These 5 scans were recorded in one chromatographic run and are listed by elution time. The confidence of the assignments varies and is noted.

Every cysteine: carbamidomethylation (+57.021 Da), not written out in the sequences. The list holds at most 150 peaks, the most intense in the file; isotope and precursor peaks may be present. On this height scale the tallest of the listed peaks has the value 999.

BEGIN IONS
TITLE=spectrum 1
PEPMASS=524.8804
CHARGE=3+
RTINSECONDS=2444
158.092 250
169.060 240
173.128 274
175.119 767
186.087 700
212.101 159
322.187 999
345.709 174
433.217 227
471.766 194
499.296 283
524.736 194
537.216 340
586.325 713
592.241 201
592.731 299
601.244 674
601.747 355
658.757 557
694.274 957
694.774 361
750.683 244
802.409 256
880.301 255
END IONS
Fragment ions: -
Interpretation: none found

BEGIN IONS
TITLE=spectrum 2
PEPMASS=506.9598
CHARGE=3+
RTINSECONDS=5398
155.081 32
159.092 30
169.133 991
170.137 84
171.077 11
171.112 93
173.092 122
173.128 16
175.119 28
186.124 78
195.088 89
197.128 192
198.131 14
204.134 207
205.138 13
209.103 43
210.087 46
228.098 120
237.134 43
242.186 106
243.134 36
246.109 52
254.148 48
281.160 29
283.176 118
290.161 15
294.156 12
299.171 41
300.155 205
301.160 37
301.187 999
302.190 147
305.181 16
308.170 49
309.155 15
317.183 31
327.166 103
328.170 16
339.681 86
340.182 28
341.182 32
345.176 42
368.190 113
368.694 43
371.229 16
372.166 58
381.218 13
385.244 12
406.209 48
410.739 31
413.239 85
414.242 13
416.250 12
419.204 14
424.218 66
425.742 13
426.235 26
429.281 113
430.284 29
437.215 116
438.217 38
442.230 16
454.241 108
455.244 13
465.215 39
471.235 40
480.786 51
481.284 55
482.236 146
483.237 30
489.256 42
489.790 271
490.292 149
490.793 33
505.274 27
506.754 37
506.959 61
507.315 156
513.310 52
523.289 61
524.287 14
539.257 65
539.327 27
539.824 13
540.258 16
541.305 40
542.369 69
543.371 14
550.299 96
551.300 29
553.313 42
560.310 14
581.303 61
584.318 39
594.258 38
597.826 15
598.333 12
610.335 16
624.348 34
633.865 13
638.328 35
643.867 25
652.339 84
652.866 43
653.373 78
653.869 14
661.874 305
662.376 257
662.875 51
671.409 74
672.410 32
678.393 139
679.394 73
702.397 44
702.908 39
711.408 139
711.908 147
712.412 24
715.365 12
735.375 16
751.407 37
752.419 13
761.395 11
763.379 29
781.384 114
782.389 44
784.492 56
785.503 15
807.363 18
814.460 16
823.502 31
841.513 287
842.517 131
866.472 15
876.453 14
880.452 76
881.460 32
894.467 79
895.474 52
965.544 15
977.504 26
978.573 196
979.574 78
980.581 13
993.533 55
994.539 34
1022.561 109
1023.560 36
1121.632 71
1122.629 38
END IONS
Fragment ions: -
Interpretation: unknown
Some peaks fit a peptide that may have been co-isolated: AHYVLMNVECSAK [z=3] - 209.103 b2, 305.181 y3, 372.166 b3, 465.215 y4, 471.235 b4, 584.318 b5, 594.258 y5, 715.365 b6, 807.363 y7

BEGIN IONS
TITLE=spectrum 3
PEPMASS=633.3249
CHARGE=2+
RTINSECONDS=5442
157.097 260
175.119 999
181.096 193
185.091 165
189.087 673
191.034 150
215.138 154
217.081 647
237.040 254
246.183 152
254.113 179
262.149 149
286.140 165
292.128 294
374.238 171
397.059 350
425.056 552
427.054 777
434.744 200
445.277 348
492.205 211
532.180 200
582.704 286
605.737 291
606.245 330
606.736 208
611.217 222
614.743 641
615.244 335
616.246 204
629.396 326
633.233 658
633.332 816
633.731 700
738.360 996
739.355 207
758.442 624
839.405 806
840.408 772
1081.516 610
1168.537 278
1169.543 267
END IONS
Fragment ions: 246.183 y2 +VK, 374.238 y3 +Q, 445.277 y4 +A, 629.396 y6 +AL, 758.442 y7 +E, 217.081 b2 +SE, 434.744 y8-H2O++, 189.087 a2, 492.205 int(YQEA)
Interpretation: SEYQEALAQVK
Confidence in the match: 80%

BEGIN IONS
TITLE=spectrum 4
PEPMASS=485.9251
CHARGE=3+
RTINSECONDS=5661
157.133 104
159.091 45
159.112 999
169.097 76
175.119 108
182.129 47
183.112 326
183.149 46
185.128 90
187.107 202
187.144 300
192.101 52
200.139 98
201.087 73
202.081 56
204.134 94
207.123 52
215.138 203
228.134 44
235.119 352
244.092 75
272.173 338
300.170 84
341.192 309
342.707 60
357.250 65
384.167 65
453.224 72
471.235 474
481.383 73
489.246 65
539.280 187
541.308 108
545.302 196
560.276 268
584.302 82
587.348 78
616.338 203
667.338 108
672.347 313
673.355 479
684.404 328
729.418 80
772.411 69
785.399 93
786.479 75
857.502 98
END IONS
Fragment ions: 204.134 y2 +GK, 341.192 y3 +H, 541.308 y5 +TV, 672.347 y6 +M, 228.134 b2 +QV, 187.107 y2-NH3, 539.280 b5-H2O, 667.338 b6-H2O, 200.139 a2
Interpretation: QVTIDQVMTVHGK
Confidence in the match: 85%
Molecular formula: C62H106N18O20S
Calculated monoisotopic mass: 1454.7551 Da
Protein: Arabinose 5-phosphate isomerase KdsD (kdsD, Q9HVW0)
Position in protein: 267-279

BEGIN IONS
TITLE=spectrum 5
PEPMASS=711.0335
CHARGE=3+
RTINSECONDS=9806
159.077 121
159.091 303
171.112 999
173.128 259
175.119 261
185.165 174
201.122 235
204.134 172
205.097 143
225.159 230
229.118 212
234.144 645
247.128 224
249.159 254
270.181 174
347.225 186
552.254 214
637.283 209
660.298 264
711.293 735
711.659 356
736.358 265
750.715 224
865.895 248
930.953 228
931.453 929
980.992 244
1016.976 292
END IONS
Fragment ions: 175.119 y1 +R, 931.453 y16++, 980.992 y17++ +V, 171.112 b2 +AV, 270.181 b3 +V
Interpretation: AVVAMGTDYPDGYLLPRHR
Confidence in the match: 50%

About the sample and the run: Organism(s): Pseudomonas aeruginosa PAO1. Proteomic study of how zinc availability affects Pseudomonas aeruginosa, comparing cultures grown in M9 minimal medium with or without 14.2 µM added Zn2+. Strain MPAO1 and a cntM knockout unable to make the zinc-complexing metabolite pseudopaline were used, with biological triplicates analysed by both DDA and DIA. Conditions of this sample: material: cells; medium: M9 minimal medium; time: 16 h (mid-log phase). Enzyme used for proteolysis: trypsin. Note that the instrument was Q Exactive.